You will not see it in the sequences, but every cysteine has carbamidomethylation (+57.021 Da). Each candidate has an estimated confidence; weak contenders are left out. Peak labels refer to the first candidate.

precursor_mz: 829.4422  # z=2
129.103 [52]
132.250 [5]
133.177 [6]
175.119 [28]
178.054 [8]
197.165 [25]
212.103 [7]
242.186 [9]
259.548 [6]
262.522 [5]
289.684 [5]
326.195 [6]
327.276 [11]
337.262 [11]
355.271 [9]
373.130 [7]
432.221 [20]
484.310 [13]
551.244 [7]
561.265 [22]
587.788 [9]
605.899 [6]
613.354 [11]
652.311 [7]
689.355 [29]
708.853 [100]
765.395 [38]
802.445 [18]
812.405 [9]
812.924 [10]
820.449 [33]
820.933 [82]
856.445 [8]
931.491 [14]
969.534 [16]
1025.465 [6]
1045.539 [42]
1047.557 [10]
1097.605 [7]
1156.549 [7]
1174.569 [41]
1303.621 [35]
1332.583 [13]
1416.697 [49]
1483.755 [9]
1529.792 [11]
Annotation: 175.119: y1, 242.186: b2, 327.276: a3, 337.262: b3-18, 355.271: b3, 432.221: y3, 484.310: b4, 561.265: y4, 587.788: y9^2, 613.354: b5, 652.311: y10^2, 689.355: y5, 708.853: y11^2, 765.395: y12^2, 802.445: y6, 820.449: parent-18^2, 820.933: parent-17^2, 856.445: b7, 931.491: y7, 969.534: b8, 1045.539: y8, 1097.605: b9, 1156.549: y9-18, 1174.569: y9, 1303.621: y10, 1416.697: y11, 1483.755: b12, 1529.792: y12
First choice: KILEENELKEQER, probability 0.99
Formula: C70H120N20O26 | Mass error: +1.0 ppm | Bond coverage: 11 of 12 | Protein: Cln three (Cln3) requiring protein (CTR9, A6ZN67) | Position in protein: 915-927 | Organism: Saccharomyces cerevisiae | Measured neutral mass: 1656.870 Da | Order taken from the database: Q11-E12

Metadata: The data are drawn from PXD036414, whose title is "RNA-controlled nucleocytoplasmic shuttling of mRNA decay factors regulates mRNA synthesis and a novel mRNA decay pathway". The sample was prepared from Saccharomyces cerevisiae. The sample: treatment: anti-FLAG pull-down (bait Xrn1-FLAG); extract: SDS-PAGE in-gel tryptic digest. The digesting enzyme was trypsin. Tandem mass spectra were obtained on Q Exactive by means of HCD fragmentation.